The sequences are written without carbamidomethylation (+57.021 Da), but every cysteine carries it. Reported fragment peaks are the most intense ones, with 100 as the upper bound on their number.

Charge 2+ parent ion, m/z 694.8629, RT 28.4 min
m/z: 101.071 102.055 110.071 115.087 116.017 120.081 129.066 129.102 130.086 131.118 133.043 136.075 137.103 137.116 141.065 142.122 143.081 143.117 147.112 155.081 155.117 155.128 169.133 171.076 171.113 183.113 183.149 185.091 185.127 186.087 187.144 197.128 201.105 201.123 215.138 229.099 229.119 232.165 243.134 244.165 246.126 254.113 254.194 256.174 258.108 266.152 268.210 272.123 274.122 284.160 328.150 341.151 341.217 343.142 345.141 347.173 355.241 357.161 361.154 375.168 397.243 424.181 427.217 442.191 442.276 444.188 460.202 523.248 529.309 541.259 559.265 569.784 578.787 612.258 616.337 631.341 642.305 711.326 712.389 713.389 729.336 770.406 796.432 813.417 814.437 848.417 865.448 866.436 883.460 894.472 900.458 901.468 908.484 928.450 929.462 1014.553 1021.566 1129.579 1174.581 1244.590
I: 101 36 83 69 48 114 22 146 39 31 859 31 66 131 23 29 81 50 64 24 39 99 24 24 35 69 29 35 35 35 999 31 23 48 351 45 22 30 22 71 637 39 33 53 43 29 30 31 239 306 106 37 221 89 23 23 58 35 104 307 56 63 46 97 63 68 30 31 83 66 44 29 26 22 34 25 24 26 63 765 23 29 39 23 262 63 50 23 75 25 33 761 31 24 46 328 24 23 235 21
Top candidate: TLCLSTPSSSTVK[Label:13C(6)15N(2)]
Confidence in the match: firm
Chemical formula: C51[13C]6H101N13[15N]2O22S; Theoretical neutral mass: 1387.7108 Da; Explained intensity: 67%; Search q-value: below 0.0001; Taxon: Homo sapiens; Observed mass: 1387.711 Da; Order not shown by the fragments: T1-L2
Assignments: a(2) at 187.144, imm(C(cam)) at 133.043, y(7) at 713.389, y(9) at 901.468, internal-LC-CO at 246.126, b(2) at 215.138, y(10) at 1014.553, b(3) at 375.168, y(8) at 814.437, internal-LC at 274.122, y(11) at 1174.581, y(1)-H2O at 137.116, internal-CLS at 361.154, y(1) at 155.128, internal-CLS-H2O at 343.142, y(5) at 529.309, y(9)-H2O at 883.460, internal-LS-H2O at 183.113, y(4) at 442.276, y(3) at 355.241, internal-LS at 201.123, internal-PSS-H2O at 254.113, y(8)-H2O at 796.432, internal-PS at 185.091, b(3)-H2O at 357.161, y(6) at 616.337, y(2) at 254.194, internal-PSS at 272.123, b(2)-H2O at 197.128, internal-PSSST at 460.202, y(11)-H2O++ at 578.787, a(3) at 347.173

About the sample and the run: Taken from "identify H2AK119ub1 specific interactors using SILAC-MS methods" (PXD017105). Species of origin: Homo sapiens. The sample: strain: HEK293T; material: nuclear extract pull-down; extract: mononucleosome pull-down, in-gel digest; bait: H2AK119ub1 mononucleosome and unmodified H2A mononucleosome mixed. Digestion was done with trypsin. The instrument was Q Exactive, and the fragmentation method was HCD.